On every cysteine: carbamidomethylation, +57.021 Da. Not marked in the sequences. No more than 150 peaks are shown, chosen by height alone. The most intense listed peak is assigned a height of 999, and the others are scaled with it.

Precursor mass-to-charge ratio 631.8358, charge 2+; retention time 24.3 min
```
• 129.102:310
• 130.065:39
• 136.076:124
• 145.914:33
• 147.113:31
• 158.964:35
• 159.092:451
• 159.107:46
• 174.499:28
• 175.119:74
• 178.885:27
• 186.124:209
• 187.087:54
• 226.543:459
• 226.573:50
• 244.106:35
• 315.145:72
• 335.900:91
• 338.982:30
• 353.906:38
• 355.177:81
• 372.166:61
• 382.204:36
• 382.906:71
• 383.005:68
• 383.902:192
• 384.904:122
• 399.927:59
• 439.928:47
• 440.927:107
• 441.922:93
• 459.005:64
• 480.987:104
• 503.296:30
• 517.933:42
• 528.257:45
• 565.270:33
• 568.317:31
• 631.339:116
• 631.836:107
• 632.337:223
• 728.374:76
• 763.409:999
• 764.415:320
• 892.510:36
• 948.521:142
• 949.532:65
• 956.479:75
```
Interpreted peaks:
ion	m/z
y(1)	175.12
y(5)	503.30
y(7)	763.41
y(7)²⁺	382.20
y(9)	948.52
b(3)	315.15
b(4)	372.17
p²⁺	631.84
int GK	186.12
int WG	244.11
imm(Y)	136.08
imm(W)	159.09
y(7) 13C	764.42
y(9) 13C	949.53
Peptide candidates:
  GAWGKPYGTVAR, 0.90
Theoretical neutral mass: 1261.6568 Da
Error: +0.2 ppm
Residues whose order the peaks leave open: G1-W3, P6-Y7, G8-A11

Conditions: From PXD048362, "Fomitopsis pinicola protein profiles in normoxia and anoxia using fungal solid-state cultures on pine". Sample: Fomitopsis pinicola. Enzyme used for proteolysis: trypsin. Note that the instrument was Orbitrap Exploris 480.